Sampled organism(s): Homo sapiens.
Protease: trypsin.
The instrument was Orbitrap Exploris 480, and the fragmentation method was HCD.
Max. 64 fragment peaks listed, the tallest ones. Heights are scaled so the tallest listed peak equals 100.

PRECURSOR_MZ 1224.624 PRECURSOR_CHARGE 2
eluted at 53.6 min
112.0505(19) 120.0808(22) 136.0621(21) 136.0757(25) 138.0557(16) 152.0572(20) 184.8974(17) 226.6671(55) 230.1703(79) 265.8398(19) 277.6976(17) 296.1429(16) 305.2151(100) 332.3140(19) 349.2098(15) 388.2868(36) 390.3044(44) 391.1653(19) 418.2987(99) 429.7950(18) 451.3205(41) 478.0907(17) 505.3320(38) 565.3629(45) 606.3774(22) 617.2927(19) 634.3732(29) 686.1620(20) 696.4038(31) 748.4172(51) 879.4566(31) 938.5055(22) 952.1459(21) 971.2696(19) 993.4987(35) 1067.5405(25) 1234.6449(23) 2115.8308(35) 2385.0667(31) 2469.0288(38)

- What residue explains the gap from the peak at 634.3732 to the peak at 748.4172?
  A gap of 114.0440 fits asparagine (N), residue mass 114.0429.

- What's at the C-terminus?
  That is lysine (K).

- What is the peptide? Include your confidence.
  [TMTpro]-ISENMNLQFENQMNK[TMTpro] 99%

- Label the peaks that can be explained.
  intact tag 305.2151 | b(1) 418.2987 | b(4) 748.4172 | y(2) 565.3629 | a(1) 390.3044 | y(1) 451.3205 | b(2) 505.3320 | b(6) 993.4987 | y(3) 696.4038 | b(5) 879.4566 | b(3) 634.3732 | y(6) 1067.5405 | b(8) 1234.6449 | y(5) 938.5055 | imm(F) 120.0808 | a(3) 606.3774

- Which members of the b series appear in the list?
  b1, b2, b3, b4, b5, b6 and b8.

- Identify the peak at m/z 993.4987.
  The peak at m/z 993.4987 is b(6): the first 6 residues (ISENMN), charge 1+.